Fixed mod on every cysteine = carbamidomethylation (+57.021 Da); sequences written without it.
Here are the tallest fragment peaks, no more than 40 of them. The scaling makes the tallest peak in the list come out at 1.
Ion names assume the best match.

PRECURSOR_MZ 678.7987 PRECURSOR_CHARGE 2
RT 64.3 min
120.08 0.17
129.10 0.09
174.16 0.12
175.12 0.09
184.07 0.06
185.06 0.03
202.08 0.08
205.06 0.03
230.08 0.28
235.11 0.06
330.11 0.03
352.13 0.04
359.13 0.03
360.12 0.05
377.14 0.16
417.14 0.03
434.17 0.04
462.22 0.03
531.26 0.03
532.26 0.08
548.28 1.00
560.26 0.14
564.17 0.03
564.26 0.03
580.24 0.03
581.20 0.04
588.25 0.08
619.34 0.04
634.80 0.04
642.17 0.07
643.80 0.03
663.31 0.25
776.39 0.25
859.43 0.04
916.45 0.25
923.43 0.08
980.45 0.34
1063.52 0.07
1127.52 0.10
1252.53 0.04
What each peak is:
175.12: y1 +R
548.28: y4 +PFE
663.31: y5 +D
776.39: y6 +L
923.43: y7 +M(ox)
462.22: y7 2+
980.45: y8 +G
1127.52: y9 +F
564.26: y9 2+
230.08: b2 +ND
377.14: b3 +F
434.17: b4 +G
581.20: b5 +M(ox)
531.26: y4-NH3
859.43: y7-CH4SO
916.45: y8-CH4SO
1063.52: y9-CH4SO
532.26: y9-CH4SO 2+
359.13: b3-H2O
360.12: b3-NH3
417.14: b4-NH3
564.17: b5-NH3
202.08: a2
205.06: internal GM(ox)
352.13: internal FGM(ox)
120.08: immonium F
First choice: NDFGM(ox)LDPFER
Confidence in the match: 99%
PTMs: oxidation on M5 | Formula: C59H85N15O20S | Calculated monoisotopic mass: 1355.5816 Da | Precursor mass error: +0.9 ppm | Explained intensity: 81% | Backbone bonds with an ion: 7 of 10 | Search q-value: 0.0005

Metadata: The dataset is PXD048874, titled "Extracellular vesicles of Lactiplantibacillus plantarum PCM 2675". Digestion enzyme: trypsin. These spectra were measured on Q Exactive HF.